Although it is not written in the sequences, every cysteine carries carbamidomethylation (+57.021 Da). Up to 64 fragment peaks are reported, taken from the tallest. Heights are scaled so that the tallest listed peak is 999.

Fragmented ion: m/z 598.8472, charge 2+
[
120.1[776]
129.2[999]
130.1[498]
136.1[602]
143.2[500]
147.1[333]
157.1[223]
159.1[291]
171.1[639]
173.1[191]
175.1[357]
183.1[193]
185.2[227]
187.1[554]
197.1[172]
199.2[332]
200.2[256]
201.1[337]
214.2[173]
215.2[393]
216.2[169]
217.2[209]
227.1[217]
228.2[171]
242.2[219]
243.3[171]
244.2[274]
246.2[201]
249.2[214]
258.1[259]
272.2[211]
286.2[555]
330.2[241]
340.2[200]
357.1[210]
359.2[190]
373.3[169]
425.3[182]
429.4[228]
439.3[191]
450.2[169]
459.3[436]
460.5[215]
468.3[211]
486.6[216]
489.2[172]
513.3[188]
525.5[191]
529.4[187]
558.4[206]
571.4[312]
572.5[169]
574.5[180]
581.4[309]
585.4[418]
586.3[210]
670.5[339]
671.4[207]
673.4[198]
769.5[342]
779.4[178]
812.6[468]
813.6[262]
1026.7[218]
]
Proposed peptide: AVDVGAVPELVK
Est. probability: 99%
Modified residues: none; Mass error: -1.2 ppm; Share of listed intensity explained: 30%; Bonds covered: 8 of 11; Protein match: Radial spoke head 14 homolog (A0A913WQ98); Position in protein: 225-236; Precursor neutral mass: 1195.680 Da; Residues the ladder does not order: A1-V2, G5-A6, P8-E9
Fragment annotation: {"y1": 147.1, "y2": 246.2, "y3": 359.2, "y5": 585.4, "y8": 812.6, "y10": 1026.7, "b2": 171.1, "b3": 286.2, "b6": 513.3, "y1-H2O": 129.2, "a2": 143.2, "a3": 258.1, "a4": 357.1, "y5 13C": 586.3, "y8 13C": 813.6}

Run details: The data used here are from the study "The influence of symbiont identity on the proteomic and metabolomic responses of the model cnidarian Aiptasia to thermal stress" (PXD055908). The origin of the sample is Exaiptasia diaphana. Sample conditions: material: host tissue fraction (symbionts removed). Proteins were digested with trypsin. The instrument in this experiment was Orbitrap Fusion Lumos; ions were fragmented by HCD. Fragment tolerance: 0.5 m/z.